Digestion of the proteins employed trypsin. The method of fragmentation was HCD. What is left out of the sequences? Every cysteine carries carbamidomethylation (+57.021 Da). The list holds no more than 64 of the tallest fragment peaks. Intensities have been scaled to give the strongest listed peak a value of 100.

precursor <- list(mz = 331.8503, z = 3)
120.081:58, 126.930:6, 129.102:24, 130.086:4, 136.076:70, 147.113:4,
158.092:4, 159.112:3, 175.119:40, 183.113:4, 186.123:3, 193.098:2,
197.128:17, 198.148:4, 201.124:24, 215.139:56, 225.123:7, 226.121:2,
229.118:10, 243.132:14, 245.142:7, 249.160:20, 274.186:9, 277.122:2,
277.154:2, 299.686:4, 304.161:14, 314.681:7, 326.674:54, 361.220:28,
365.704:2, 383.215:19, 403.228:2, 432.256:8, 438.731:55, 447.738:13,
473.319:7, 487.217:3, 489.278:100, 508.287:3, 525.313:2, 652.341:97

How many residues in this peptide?
Number of residues: 8.

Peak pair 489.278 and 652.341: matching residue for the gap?
Gap of 163.063 observed, consistent with residue mass 163.063 for tyrosine (Y).

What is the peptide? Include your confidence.
VELYGKER
Confidence in the match: 0.99

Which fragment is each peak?
136.076: immonium Y | 158.092: y1-NH3 | 175.119: y1 | 186.123: int(GK) | 201.124: a2 | 215.139: int(EL-CO) | 225.123: int(EL-H2O) | 229.118: b2 | 243.132: int(EL) | 245.142: y4^2+ | 249.160: int(LY-CO) | 277.154: int(LY) | 304.161: y2 | 326.674: y5^2+ | 383.215: y6^2+ | 432.256: y3 | 438.731: y7-H2O^2+ | 447.738: y7^2+ | 489.278: y4 | 652.341: y5